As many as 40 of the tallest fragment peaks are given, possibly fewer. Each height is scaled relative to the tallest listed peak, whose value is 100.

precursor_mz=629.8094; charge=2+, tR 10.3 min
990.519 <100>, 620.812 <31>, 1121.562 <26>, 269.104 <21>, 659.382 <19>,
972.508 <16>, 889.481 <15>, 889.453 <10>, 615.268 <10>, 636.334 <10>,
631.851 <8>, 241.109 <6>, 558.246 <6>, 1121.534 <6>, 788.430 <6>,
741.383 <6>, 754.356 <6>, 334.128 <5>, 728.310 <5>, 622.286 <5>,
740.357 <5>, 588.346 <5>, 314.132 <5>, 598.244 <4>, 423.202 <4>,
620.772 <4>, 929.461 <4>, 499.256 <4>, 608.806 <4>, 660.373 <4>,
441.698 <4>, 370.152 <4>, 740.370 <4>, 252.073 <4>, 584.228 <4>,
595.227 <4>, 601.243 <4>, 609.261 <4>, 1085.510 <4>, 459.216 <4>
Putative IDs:
  HMTTEAQATIR [99%]
Modifications: none
Chemical formula: C51H87N17O18S
Intensity explained: 62%
Cleavages seen: 6 of 10
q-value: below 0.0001
Protein's organism: Homo sapiens
Precursor neutral mass: 1257.604 Da
Termini: one end was not made by the enzyme
Residues the ladder does not order: Q7-R11
Assignments:
990.519 <100> <y9>, 620.812 <31> <precursor-18^2>, 1121.562 <26> <y10>, 269.104 <21> <b2>, 659.382 <19> <y6>,
972.508 <16> <y9-18>, 889.481 <15> <y8>, 889.453 <10> <n/a>, 615.268 <10> <n/a>, 636.334 <10> <n/a>,
631.851 <8> <n/a>, 241.109 <6> <a2>, 558.246 <6> <n/a>, 1121.534 <6> <n/a>, 788.430 <6> <y7>,
741.383 <6> <n/a>, 754.356 <6> <n/a>, 334.128 <5> <n/a>, 728.310 <5> <n/a>, 622.286 <5> <n/a>,
740.357 <5> <n/a>, 588.346 <5> <y5>, 314.132 <5> <n/a>, 598.244 <4> <n/a>, 423.202 <4> <n/a>,
620.772 <4> <n/a>, 929.461 <4> <n/a>, 499.256 <4> <n/a>, 608.806 <4> <n/a>, 660.373 <4> <n/a>,
441.698 <4> <n/a>, 370.152 <4> <b3>, 740.370 <4> <n/a>, 252.073 <4> <n/a>, 584.228 <4> <n/a>,
595.227 <4> <n/a>, 601.243 <4> <n/a>, 609.261 <4> <n/a>, 1085.510 <4> <n/a>, 459.216 <4> <n/a>

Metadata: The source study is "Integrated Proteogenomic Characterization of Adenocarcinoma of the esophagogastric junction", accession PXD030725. The sample was taken from Homo sapiens. Experimental condition: material: esophagogastric junction tissue. Protease used: trypsin. Instrument: autoflex.